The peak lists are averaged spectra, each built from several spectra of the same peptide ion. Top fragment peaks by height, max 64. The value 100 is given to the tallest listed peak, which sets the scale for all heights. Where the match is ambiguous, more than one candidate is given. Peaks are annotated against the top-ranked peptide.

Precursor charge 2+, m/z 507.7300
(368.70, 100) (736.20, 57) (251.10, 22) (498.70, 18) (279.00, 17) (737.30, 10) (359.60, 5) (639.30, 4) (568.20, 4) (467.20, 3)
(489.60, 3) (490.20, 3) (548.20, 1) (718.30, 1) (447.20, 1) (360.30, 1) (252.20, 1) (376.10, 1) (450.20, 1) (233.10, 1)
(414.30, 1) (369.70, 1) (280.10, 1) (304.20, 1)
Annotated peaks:
* 368.70 = y6(2+)
* 736.20 = y6
* 251.10 = a2
* 498.70 = precursor-H2O(2+)
* 279.00 = b2
* 737.30 = y6+i
* 359.60 = y6-H2O(2+)
* 639.30 = y5
* 568.20 = y4
* 467.20 = y3
* 548.20 = b5
* 447.20 = b4
Best match: DYPATYER
Assignment confidence: 99%
Could also be: none
Modifications: none
Formula: C45H63N11O16
Theoretical neutral mass: 1013.4454 Da
Backbone bonds with an ion: 4 of 7
Residues whose order the peaks leave open: D1-Y2, Y6-R8

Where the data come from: The biological source of the sample is Escherichia coli. Ions fragmented via CID. Fragment tolerance: 0.5 m/z.